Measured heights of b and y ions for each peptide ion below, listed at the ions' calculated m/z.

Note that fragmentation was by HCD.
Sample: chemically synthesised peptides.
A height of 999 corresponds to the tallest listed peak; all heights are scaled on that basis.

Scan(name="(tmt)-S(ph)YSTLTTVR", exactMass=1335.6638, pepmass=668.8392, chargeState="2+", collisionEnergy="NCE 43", ions={175.119: (999, "y1"), 274.187: (140, "y2"), 375.235: (90, "y3"), 397.169: (110, "b1"), 476.283: (80, "y4"), 589.367: (70, "y5"), 690.414: (50, "y6"), 777.446: (100, "y7"), 940.510: (60, "y8")})

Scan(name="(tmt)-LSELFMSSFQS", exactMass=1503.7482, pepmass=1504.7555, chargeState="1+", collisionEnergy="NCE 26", ions={343.254: (70, "b1"), 430.286: (80, "b2"), 559.329: (270, "b3"), 672.413: (390, "b4"), 819.481: (779, "b5"), 833.350: (60, "y7"), 950.522: (799, "b6"), 1037.554: (739, "b7"), 1124.586: (460, "b8"), 1162.509: (70, "y10"), 1271.654: (400, "b9"), 1399.713: (999, "b10")})

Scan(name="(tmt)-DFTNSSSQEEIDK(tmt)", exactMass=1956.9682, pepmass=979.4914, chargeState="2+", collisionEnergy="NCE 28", ions={345.197: (210, "b1"), 376.276: (999, "y1"), 491.303: (230, "y2"), 492.266: (110, "b2"), 593.313: (140, "b3"), 604.387: (110, "y3"), 707.356: (130, "b4"), 733.429: (200, "y4"), 794.388: (120, "b5"), 862.472: (80, "y5"), 1077.562: (110, "y7"), 1164.595: (100, "y8"), 1225.553: (120, "b9"), 1251.627: (130, "y9"), 1354.596: (170, "b10"), 1365.670: (80, "y10"), 1466.717: (110, "y11"), 1582.707: (280, "b12"), 1613.786: (140, "y12")})

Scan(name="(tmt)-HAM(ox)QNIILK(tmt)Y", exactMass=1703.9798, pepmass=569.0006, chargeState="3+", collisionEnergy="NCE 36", ions={182.081: (30, "y1"), 184.118: (10, "b1²⁺"), 219.637: (50, "b2²⁺"), 293.154: (200, "b3²⁺"), 357.184: (310, "b4²⁺"), 367.229: (210, "b1"), 414.205: (789, "b5²⁺"), 438.266: (280, "b2"), 470.747: (200, "b6²⁺"), 539.339: (579, "y2"), 585.302: (330, "b3"), 652.423: (999, "y3"), 713.360: (100, "b4"), 765.507: (739, "y4"), 827.403: (240, "b5"), 878.591: (90, "y5"), 940.487: (60, "b6"), 992.634: (30, "y6")})

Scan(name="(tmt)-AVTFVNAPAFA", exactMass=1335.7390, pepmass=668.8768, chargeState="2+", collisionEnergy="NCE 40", ions={237.123: (290, "y2"), 301.207: (220, "b1"), 308.160: (30, "y3"), 400.276: (280, "b2"), 405.213: (120, "y4"), 501.323: (490, "b3"), 648.392: (999, "b4"), 747.460: (500, "b5"), 861.503: (480, "b6"), 932.540: (240, "b7")})

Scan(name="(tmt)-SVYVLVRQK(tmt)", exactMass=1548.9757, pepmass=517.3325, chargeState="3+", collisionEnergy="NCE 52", ions={317.202: (629, "b1"), 376.276: (270, "y1"), 416.271: (929, "b2"), 486.332: (30, "y6²⁺"), 504.334: (180, "y2"), 567.863: (10, "y7²⁺"), 579.334: (999, "b3"), 660.435: (10, "y3"), 678.402: (340, "b4"), 791.486: (90, "b5"), 872.588: (20, "y5"), 890.555: (20, "b6"), 1134.720: (20, "y7")})

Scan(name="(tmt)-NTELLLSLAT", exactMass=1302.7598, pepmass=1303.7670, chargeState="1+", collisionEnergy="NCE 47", ions={344.213: (320, "b1"), 445.261: (300, "b2"), 574.303: (999, "b3"), 687.387: (280, "b4"), 800.472: (80, "b5"), 913.556: (10, "b6")})

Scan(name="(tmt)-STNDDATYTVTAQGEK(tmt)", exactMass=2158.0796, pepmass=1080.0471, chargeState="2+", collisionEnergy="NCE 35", ions={317.202: (240, "b1"), 376.276: (500, "y1"), 505.318: (160, "y2"), 562.340: (509, "y3"), 647.320: (719, "b4"), 690.398: (240, "y4"), 761.435: (310, "y5"), 762.347: (999, "b5"), 833.384: (220, "b6"), 862.483: (619, "y6"), 934.432: (220, "b7"), 961.552: (270, "y7"), 1097.495: (200, "b8"), 1198.542: (230, "b9"), 1225.663: (160, "y9"), 1297.611: (180, "b10"), 1326.710: (200, "y10"), 1397.747: (390, "y11"), 1512.774: (230, "y12")})

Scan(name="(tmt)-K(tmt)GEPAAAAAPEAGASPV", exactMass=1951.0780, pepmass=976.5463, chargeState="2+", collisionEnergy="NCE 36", ions={215.139: (789, "y2"), 302.171: (150, "y3"), 501.267: (20, "y6"), 577.850: (939, "b8²⁺"), 587.428: (130, "b1"), 613.369: (999, "b9²⁺"), 644.450: (40, "b2"), 661.895: (20, "b10²⁺"), 726.417: (190, "b11²⁺"), 727.362: (70, "y8"), 761.935: (110, "b12²⁺"), 773.492: (320, "b3"), 790.446: (140, "b13²⁺"), 825.964: (40, "b14²⁺"), 869.480: (30, "b15²⁺"), 870.545: (20, "b4"), 941.582: (90, "b5"), 1012.619: (150, "b6"), 1083.656: (220, "b7"), 1154.693: (360, "b8"), 1225.730: (519, "b9"), 1451.826: (40, "b11"), 1522.863: (20, "b12"), 1579.884: (20, "b13"), 1650.922: (30, "b14"), 1737.954: (10, "b15")})

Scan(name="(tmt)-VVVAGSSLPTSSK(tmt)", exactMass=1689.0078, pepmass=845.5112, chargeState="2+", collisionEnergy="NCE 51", ions={329.239: (999, "b1"), 376.276: (100, "y1"), 428.307: (549, "b2"), 463.308: (60, "y2"), 527.375: (190, "b3"), 550.340: (60, "y3"), 598.413: (70, "b4"), 651.387: (20, "y4"), 655.434: (60, "b5"), 742.466: (30, "b6"), 748.440: (50, "y5"), 829.498: (10, "b7")})

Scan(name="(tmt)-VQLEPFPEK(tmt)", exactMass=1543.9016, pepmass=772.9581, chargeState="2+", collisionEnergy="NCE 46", ions={329.239: (739, "b1"), 376.276: (410, "y1"), 457.297: (999, "b2"), 505.318: (80, "y2"), 570.381: (220, "b3"), 602.371: (529, "y3"), 699.424: (180, "b4"), 749.440: (70, "y4"), 796.477: (30, "b5"), 846.492: (70, "y5")})